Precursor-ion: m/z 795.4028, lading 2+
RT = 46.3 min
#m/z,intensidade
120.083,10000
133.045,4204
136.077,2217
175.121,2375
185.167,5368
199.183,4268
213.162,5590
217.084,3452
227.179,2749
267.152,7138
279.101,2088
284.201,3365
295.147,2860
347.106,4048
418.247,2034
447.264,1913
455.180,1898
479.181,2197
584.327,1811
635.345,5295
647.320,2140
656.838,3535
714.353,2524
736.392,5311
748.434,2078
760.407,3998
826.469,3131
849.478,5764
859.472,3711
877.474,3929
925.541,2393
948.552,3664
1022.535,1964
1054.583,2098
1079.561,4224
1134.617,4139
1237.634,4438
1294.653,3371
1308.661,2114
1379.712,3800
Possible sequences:
- YNEEEVNKYFVR [90%]
Mods: none
Calculated mass: 1588.7522 Da
Mass error: +24.4 ppm
Share of listed intensity explained: 22%
Bonds covered: 6 of 11
Taxon: Leuconostoc gelidum
Residues the ladder does not order: Y1-N2, N7-K8, Y9-V11
Fragment assignments:
120.083 → imm. F
656.838 → y10²⁺
1294.653 → y10-H2O
826.469 → y6
925.541 → y7
175.121 → y1
136.077 → imm. Y
1054.583 → y8
584.327 → y4

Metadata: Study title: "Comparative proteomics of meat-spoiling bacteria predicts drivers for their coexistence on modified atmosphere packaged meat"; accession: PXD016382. Sample conditions: material: bacterial cells; medium: meat simulation medium; time: exponential growth phase. For digestion, trypsin was used. MS/MS on Q Exactive HF-X, fragmentation by HCD.